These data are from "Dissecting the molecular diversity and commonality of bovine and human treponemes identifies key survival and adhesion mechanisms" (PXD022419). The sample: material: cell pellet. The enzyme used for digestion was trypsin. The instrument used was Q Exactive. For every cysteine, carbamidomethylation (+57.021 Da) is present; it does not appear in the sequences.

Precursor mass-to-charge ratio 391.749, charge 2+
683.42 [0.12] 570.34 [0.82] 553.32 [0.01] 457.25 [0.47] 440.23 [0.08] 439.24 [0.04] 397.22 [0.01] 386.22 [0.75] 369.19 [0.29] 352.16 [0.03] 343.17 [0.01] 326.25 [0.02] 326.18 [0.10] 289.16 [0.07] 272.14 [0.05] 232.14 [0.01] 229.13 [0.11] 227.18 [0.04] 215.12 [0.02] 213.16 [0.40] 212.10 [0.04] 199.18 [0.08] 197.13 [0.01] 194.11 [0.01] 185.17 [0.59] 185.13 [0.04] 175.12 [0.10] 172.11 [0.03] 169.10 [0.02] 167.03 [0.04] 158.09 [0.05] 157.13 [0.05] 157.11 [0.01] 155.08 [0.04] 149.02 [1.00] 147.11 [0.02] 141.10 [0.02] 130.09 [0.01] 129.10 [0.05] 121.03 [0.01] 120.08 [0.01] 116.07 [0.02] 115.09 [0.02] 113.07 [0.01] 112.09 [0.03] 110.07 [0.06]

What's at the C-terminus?
Arginine, R.

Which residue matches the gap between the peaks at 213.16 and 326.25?
The two peaks differ by 113.09; this matches leucine or isoleucine (L/I), residue mass 113.08.

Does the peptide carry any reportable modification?
Modifications to report: none.

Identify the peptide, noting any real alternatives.
VLIAPGGR
Confidence: 99%

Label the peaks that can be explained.
112.09 -> immonium R-NH3 | 141.10 -> int. AP-CO | 155.08 -> int. PG | 157.11 -> y1-H2O | 157.13 -> int. IA-CO | 158.09 -> y1-NH3 | 169.10 -> int. AP | 175.12 -> y1 | 185.13 -> int. IA | 185.17 -> a2 | 199.18 -> int. LI-CO | 212.10 -> int. PGG | 213.16 -> b2 | 215.12 -> y2-NH3 | 227.18 -> int. LI | 229.13 -> y5++ | 232.14 -> y2 | 272.14 -> y3-NH3 | 289.16 -> y3 | 326.25 -> b3 | 369.19 -> y4-NH3 | 386.22 -> y4 | 440.23 -> y5-NH3 | 457.25 -> y5 | 553.32 -> y6-NH3 | 570.34 -> y6 | 683.42 -> y7

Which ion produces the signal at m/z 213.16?
Ion b2 is the peak at m/z 213.16: the first 2 residues (VL), charge 1+.